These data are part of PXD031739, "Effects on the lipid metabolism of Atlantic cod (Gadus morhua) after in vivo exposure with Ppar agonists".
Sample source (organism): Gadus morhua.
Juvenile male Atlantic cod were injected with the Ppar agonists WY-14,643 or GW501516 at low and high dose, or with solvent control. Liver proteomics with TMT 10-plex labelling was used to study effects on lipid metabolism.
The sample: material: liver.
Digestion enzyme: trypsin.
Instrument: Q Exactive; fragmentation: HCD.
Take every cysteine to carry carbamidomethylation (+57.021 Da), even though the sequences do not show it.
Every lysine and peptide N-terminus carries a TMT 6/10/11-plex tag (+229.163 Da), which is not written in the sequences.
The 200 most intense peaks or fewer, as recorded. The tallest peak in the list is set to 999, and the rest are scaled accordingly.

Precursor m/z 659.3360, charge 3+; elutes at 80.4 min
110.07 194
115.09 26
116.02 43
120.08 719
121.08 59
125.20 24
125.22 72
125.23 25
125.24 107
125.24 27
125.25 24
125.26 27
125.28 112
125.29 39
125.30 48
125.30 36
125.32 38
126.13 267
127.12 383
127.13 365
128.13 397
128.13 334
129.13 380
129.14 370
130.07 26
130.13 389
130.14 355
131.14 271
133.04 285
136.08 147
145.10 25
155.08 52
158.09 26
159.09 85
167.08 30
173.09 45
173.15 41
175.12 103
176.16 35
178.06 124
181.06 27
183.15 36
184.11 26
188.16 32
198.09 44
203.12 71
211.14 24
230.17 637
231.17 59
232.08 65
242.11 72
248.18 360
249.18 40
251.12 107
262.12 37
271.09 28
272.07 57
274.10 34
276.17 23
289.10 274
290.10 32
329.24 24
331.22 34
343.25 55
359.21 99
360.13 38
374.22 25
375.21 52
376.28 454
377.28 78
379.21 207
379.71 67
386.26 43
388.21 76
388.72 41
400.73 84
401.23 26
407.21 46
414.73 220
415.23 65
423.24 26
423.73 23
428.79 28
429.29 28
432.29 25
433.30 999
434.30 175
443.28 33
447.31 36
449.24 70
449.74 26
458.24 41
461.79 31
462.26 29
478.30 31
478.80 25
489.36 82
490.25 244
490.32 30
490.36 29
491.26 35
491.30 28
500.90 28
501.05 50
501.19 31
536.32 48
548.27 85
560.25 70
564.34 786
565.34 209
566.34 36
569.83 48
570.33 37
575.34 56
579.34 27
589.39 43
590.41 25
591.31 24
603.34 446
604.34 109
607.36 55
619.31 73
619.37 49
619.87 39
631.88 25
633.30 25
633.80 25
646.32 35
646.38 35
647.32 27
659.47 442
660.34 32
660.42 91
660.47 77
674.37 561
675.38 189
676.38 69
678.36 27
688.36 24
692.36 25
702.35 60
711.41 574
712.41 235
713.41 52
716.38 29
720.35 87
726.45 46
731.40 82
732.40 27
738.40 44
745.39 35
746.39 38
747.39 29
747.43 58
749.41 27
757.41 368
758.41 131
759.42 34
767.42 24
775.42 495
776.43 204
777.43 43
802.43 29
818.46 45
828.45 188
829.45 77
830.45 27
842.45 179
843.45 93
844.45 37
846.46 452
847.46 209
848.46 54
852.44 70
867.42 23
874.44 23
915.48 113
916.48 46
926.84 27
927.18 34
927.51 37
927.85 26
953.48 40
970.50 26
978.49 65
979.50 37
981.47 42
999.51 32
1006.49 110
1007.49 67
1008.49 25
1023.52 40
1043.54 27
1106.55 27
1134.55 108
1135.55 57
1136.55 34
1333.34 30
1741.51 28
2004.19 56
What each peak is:
y1	376.28
y2	433.30
y3	564.34
y4	711.41
y5	842.45
y6	970.50
b1	359.21
b2	490.25
b3	603.34
b4	674.37
b5	775.42
b6	846.46
b7	1006.49
b8	1134.55
y6-NH3	953.48
b5-H2O	757.41
b6-H2O	828.45
a1	331.22
a2	462.26
a3	575.34
a4	646.38
a5	747.43
a6	818.46
a7	978.49
a8	1106.55
internal AT-CO	145.10
internal AT-H2O	155.08
internal AT	173.09
internal AC	232.08
internal CQ	289.10
internal ACQ	360.13
imm. F	120.08
imm. C(cam)	133.04
whole tag	230.17
reporter	126.13
reporter	127.12
reporter	127.13
reporter	128.13
reporter	128.13
reporter	129.13
reporter	129.14
reporter	130.13
reporter	130.14
reporter	131.14
imm. F M+1	121.08
whole tag M+1	231.17
internal CQ M+1	290.10
y1 M+1	377.28
y2 M+1	434.30
b2 M+1	491.26
y3 M+1	565.34
b3 M+1	604.34
b4 M+1	675.38
b4 M+2	676.38
y4 M+1	712.41
y4 M+2	713.41
b5-H2O M+1	758.41
b5-H2O M+2	759.42
b5 M+1	776.43
b5 M+2	777.43
b6-H2O M+1	829.45
b6-H2O M+2	830.45
y5 M+1	843.45
y5 M+2	844.45
b6 M+1	847.46
b6 M+2	848.46
a7 M+1	979.50
b7 M+1	1007.49
b7 M+2	1008.49
b8 M+1	1135.55
b8 M+2	1136.55
First choice: EMLATACQMFMGK
Match probability: 99%
Modified residues: only the fixed ones
Monoisotopic mass: 1974.9805 Da
Error: +2.9 ppm
Bond coverage: 12 of 12
Observed mass: 1974.986 Da
Residues whose order the peaks leave open: none